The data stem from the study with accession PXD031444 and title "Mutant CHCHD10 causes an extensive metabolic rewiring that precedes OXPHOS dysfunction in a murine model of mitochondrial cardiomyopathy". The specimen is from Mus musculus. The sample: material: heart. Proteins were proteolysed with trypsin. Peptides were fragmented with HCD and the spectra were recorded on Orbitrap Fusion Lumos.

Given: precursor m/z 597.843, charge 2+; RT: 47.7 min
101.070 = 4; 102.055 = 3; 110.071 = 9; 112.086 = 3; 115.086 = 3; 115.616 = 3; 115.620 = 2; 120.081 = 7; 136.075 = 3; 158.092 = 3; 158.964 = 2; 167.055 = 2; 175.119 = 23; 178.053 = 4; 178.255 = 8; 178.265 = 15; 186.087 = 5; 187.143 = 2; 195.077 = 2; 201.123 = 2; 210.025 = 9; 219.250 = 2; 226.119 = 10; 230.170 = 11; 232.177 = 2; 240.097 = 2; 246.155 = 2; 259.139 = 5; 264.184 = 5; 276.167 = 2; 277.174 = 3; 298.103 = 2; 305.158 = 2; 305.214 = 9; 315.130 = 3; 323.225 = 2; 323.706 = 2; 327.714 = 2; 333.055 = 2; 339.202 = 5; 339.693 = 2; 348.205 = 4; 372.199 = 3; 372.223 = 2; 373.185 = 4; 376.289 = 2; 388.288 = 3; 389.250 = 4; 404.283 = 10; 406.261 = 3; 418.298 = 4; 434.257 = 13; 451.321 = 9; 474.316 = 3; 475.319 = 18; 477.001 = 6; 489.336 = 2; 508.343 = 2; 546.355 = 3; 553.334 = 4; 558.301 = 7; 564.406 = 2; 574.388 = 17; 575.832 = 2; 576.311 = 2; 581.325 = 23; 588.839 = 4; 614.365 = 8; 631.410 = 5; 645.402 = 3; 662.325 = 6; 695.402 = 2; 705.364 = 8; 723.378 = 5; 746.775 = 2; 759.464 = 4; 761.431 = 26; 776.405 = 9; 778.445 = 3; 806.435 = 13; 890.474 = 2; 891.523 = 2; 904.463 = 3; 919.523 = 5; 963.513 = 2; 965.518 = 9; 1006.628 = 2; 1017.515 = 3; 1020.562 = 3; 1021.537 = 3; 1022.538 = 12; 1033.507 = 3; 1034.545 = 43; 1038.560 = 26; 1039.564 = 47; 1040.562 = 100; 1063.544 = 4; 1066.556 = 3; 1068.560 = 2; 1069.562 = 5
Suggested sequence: (tmtpro)-EFPQLTR
Chance of being right: 95%
Molecular formula: C48[13C]7H88N12[15N]2O15
Cleavages seen: 5 of 6
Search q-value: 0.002
From protein: NADH dehydrogenase [ubiquinone] 1 beta subcomplex subunit 2, mitochondrial (Ndufb2, Q9CPU2)
Location: 46-52
Taxon: Mus musculus
Measured neutral mass: 1193.671 Da
Peak labels: 175.119: y(1); 276.167: y(2); 389.250: y(3); 614.365: y(5); 761.431: y(6); 434.257: b(1); 581.325: b(2); 806.435: b(4); 919.523: b(5); 1020.562: b(6); 158.092: y(1)-NH3; 259.139: y(2)-NH3; 372.223: y(3)-NH3; 406.261: a(1); 553.334: a(2); 778.445: a(4); 891.523: a(5); 588.839: precursor-H2O^2; 339.202: int(PQL); 373.185: int(FPQ); 101.070: immonium Q; 102.055: immonium E; 112.086: immonium R-NH3; 120.081: immonium F; 305.214: cleaved tag